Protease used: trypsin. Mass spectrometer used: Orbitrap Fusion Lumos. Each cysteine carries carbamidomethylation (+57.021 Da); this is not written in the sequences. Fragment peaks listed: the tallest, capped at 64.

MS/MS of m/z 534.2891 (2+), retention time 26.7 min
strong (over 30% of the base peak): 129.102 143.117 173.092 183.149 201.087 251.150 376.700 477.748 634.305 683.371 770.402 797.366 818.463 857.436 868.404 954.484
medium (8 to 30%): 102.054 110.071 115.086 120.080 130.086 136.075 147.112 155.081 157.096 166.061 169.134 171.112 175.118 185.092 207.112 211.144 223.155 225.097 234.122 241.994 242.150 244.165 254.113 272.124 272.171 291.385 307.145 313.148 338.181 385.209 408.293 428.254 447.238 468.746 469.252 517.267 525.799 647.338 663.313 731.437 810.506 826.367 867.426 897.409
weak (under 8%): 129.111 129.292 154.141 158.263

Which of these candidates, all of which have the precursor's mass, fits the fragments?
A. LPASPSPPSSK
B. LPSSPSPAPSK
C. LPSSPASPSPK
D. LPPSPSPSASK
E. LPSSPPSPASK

Answer: C
Matches among the b and y ions: 5 for A, 8 for B, 10 for C, 5 for D and 8 for E.

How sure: 0.99
Assigned peaks: y(1)-H2O at 129.102, y(1)-NH3 at 130.086, y(1) at 147.112, a(2) at 183.149, b(2) at 211.144, y(2) at 244.165, y(8)-H2O²⁺ at 376.700, b(4) at 385.209, y(4) at 428.254, y(10)-H2O²⁺ at 468.746, y(10)²⁺ at 477.748, y(7) at 683.371, y(8) at 770.402, y(9) at 857.436, y(10) at 954.484
Likely also present: AEAYGDSLDK/2 at m/z 534.74, with b(2) at 201.087, b(3) at 272.124, y(6) at 634.305, y(7) at 797.366, y(8) at 868.404